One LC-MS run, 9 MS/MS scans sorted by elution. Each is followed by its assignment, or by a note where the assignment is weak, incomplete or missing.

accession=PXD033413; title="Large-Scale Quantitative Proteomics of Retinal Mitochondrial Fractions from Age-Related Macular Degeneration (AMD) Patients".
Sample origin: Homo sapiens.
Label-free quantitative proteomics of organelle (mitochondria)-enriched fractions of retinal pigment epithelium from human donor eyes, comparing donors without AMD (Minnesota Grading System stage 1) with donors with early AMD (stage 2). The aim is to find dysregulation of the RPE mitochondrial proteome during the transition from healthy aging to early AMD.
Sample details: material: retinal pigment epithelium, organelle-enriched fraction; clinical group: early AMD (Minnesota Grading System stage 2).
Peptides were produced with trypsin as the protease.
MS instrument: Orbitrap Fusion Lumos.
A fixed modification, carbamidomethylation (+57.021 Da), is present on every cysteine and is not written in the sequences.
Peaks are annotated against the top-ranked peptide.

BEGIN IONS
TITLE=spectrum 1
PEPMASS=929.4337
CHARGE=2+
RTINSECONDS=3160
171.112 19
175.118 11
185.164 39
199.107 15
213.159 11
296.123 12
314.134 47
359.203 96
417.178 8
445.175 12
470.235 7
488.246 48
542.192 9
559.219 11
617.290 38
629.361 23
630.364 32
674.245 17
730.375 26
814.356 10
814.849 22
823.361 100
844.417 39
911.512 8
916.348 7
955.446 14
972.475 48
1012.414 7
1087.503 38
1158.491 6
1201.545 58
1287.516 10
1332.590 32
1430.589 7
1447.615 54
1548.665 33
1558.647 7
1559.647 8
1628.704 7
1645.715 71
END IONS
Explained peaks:
y(1) 175.12
y(3) 359.20
y(4) 488.25
y(5) 617.29
y(6) 730.38
y(7) 844.42
y(8) 972.48
y(9) 1087.50
y(10) 1201.55
y(11) 1332.59
y(12) 1447.62
y(13) 1548.67
y(14) 1645.72
y(14)++ 823.36
b(2) 213.16
y(4)-H2O 470.24
y(8)-NH3 955.45
y(12)-NH3 1430.59
y(14)-H2O++ 814.36
y(14)-NH3++ 814.85
a(2) 185.16
internal PT-CO 171.11
internal PT 199.11
internal PTD-H2O 296.12
internal PTD 314.13
internal PTDM 445.18
internal PTDMN 559.22
internal PTDMND 674.25
Likeliest peptide: IVPTDMNDQNLEEPSR
Estimated confidence: 0.99
Share of listed intensity explained: 88%

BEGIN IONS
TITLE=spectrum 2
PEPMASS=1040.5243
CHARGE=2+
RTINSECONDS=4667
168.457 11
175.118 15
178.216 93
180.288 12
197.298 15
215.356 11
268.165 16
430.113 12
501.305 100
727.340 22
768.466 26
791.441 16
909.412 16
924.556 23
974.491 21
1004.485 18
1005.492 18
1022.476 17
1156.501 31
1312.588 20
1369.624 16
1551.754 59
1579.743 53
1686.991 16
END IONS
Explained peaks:
y(5) 501.31
y(8) 768.47
y(10) 924.56
b(6) 727.34
b(9) 1156.50
b(11) 1312.59
b(12) 1369.62
b(14) 1579.74
a(14) 1551.75
internal GPI 268.17
Likeliest peptide: RTPQEDQWDGVGPIPGLSK
Estimated confidence: 0.90
Share of listed intensity explained: 56%

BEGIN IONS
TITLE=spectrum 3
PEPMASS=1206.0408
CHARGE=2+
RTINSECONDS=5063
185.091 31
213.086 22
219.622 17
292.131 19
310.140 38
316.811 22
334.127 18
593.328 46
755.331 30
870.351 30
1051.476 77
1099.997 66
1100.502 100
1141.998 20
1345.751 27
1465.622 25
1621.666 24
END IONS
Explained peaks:
y(6) 755.33
y(7) 870.35
y(12) 1465.62
y(19)++ 1051.48
y(20)++ 1100.00
b(2) 213.09
b(3) 310.14
b(3)-H2O 292.13
a(2) 185.09
y(20)++ 13C 1100.50
Likeliest peptide: DPPPPGTQGVVYFADDDNTYSR
Estimated confidence: 0.60

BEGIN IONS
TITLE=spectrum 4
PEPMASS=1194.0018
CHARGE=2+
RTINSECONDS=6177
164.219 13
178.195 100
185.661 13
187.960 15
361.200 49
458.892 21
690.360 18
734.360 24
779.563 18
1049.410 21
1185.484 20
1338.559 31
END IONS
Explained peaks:
y(2) 361.20
y(5) 690.36
y(10) 1338.56
prec-NH3++ 1185.48
Likeliest peptide: YGYDGQDHLEFCPDTLDWR
Estimated confidence: 0.60

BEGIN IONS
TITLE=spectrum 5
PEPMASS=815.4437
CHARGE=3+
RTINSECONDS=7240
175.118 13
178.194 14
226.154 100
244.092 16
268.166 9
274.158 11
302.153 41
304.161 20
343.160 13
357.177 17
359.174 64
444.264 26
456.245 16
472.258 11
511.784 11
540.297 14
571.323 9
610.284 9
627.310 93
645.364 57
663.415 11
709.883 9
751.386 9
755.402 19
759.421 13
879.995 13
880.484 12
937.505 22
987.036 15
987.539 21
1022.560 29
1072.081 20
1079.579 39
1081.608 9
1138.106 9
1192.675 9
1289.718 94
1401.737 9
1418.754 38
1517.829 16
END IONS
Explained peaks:
y(1) 175.12
y(2) 304.16
y(5)++ 359.17
y(12) 1418.75
y(12)++ 709.88
y(13) 1517.83
y(13)++ 759.42
y(4)-NH3 540.30
y(12)-NH3 1401.74
Likeliest peptide: ARAPLPSAYVPPLSLPPCPRER
Estimated confidence: 0.60

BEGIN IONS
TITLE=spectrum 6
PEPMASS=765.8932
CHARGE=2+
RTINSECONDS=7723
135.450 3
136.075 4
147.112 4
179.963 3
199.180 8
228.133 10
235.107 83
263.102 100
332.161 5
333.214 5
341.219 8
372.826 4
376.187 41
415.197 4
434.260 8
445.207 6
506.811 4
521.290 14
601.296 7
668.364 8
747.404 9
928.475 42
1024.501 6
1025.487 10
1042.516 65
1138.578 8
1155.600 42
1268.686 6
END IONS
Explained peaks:
y(1) 147.11
y(3) 333.21
y(4) 434.26
y(5) 521.29
y(6) 668.36
y(8) 928.48
y(9) 1042.52
y(10) 1155.60
y(11) 1268.69
b(2) 263.10
b(3) 376.19
y(7)-H2O 747.40
y(9)-H2O 1024.50
y(9)-NH3 1025.49
y(10)-NH3 1138.58
a(2) 235.11
internal LN 228.13
internal PFS 332.16
internal LLN 341.22
imm. Y 136.08
Likeliest peptide: DFLLNYPFSTSVK
Estimated confidence: 0.99
Share of listed intensity explained: 93%

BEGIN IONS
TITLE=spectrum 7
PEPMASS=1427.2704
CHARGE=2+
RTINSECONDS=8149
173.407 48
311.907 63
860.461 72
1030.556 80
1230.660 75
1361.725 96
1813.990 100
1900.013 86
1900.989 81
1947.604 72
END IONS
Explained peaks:
y(8) 860.46
y(10) 1030.56
y(12) 1230.66
y(13) 1361.73
y(18) 1900.01
Likeliest peptide: EVILSGGAINSPQLLMLSGIGNADDLKK
Estimated confidence: 0.60

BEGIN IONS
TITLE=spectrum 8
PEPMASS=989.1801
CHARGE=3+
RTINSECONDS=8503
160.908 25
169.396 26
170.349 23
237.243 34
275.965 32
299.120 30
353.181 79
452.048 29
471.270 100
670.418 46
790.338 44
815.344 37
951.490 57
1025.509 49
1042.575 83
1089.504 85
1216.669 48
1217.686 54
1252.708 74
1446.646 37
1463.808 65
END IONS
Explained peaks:
y(4) 471.27
y(10) 1089.50
y(13) 1446.65
y(27)+++ 951.49
b(7) 670.42
y(10)-CH4SO 1025.51
Likeliest peptide: LSTAIALIGCPPLVLLDEPTTGM(+15.99)DPQAR
Estimated confidence: 0.60

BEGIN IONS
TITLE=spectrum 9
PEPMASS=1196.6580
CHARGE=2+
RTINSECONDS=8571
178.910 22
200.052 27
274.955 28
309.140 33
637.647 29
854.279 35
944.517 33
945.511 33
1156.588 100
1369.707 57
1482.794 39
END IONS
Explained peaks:
y(8) 944.52
y(10) 1156.59
y(13) 1369.71
y(14) 1482.79
Likeliest peptide: SLDLTGPLLLGGVPDLPESFPVR
Estimated confidence: 0.60